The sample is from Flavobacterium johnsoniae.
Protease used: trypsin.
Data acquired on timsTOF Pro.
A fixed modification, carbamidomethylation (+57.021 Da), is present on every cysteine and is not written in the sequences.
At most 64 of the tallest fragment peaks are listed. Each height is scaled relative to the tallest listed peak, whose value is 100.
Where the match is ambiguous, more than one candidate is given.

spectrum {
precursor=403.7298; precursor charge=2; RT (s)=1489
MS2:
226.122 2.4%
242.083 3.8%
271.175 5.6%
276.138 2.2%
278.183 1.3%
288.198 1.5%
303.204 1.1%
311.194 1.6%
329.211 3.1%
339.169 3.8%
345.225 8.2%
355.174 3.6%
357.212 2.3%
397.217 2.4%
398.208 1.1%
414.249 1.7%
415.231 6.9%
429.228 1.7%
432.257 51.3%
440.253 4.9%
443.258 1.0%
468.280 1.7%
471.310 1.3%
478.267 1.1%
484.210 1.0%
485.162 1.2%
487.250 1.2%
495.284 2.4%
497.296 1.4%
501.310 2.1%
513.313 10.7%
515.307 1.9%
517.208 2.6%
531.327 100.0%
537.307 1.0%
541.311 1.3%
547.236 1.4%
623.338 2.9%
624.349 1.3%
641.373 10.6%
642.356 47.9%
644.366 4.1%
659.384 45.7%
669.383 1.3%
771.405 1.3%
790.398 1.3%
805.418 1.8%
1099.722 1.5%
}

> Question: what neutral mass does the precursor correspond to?
Computed: 805.445 Da. Method: (m/z − 1.00728) × 2.

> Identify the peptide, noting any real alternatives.
FQVSGIR, 0.99

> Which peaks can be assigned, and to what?
271.175 y2-NH3, 276.138 b2, 345.225 y3, 357.212 internal-VSGI, 414.249 y4-H2O, 415.231 y4-NH3, 432.257 y4, 513.313 y5-H2O, 531.327 y5, 641.373 y6-H2O, 642.356 y6-NH3, 659.384 y6

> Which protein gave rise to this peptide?
Xaa-Pro aminopeptidase (BKM63_04625, A0A1J7CPI7), residues 103 to 109; the same sequence is also encoded elsewhere (other genes: 1).

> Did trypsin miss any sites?
No, none.

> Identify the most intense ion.
For m/z 531.327, the assignment is y5: the last 5 residues (VSGIR), charge 1+.

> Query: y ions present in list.
y3, y4, y5 and y6.